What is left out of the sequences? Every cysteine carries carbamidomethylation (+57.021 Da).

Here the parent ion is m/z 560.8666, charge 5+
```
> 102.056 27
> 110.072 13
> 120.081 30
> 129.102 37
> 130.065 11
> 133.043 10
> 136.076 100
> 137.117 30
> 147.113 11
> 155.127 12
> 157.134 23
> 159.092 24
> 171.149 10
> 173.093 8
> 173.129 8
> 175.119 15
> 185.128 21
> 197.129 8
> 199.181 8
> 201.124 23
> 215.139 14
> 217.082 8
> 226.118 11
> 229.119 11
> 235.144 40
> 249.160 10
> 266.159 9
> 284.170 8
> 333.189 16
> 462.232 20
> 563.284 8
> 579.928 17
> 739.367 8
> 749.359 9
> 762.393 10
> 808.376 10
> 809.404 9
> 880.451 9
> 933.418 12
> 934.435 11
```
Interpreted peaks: 102.056 Imm-E, 120.081 Imm-F, 136.076 Imm-Y, 159.092 Imm-W, 175.119 y1, 235.144 a2, 333.189 y3, 462.232 y4, 934.435 y15^2+
Rank 1: YVENNKNADNDWFRLESN(deam)KEGTR, possible, 40%; alternatively YVENNKNADN(deam)DWFRLESNKEGTR, unlikely, 10%
The site of the modification is ambiguous.
Neutral mass: 2799.297 Da

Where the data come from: Sample: Homo sapiens. Experimental condition: material: breast tumour tissue (FFPE) spiked with super-SILAC mix. Peptides were generated by digestion with trypsin. Note that fragmentation was by HCD.